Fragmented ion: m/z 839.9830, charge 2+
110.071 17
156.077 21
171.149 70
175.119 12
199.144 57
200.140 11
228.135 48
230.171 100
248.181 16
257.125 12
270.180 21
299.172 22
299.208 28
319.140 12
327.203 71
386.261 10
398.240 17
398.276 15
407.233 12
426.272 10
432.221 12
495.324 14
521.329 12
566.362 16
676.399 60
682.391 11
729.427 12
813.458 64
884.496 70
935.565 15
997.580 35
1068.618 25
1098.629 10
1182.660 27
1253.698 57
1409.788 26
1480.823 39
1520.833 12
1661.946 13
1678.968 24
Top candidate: VVAGVANALAHK(+229.16)YH
Reliability: confident
Formula: C74[13C]4H124N21[15N]O19
Mass error: -0.2 ppm
Cleavages seen: 12 of 13
Observed mass: 1677.951 Da
Residues whose order the peaks leave open: none
Fragment assignments: 230.171: cleaved tag; 327.203: b4; 171.149: a2; 884.496: y5; 813.458: y4; 676.399: y3; 1253.698: y9; 199.144: b2; 228.135: internal VAG; 1480.823: y12; 997.580: y6; 299.208: a4; 1182.660: y8; 1409.788: y11; 1068.618: y7; 1678.968: p; 299.172: internal NAL; 156.077: y1; 270.180: b3; 110.071: imm(H); 566.362: internal AHK(+229.16); 398.276: a5; 495.324: internal HK(+229.16); 319.140: y2; 729.427: internal AHK(+229.16)Y; 257.125: internal ANA; 521.329: internal K(+229.16)Y; 682.391: b8; 426.272: b5

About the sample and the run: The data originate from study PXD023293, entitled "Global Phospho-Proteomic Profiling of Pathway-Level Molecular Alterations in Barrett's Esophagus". The sample is from Homo sapiens. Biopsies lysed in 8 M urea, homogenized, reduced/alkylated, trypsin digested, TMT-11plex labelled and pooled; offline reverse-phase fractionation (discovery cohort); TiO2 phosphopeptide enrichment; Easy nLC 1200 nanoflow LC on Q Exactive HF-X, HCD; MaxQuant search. Conditions of this sample: material: esophageal biopsy; multiplexed: Barrett's esophagus, paired adjacent normal and non-Barrett's control biopsies. Digestion enzyme: trypsin. The instrument used was Q Exactive HF-X. The software merged each recognised isotope cluster into one peak at charge 1.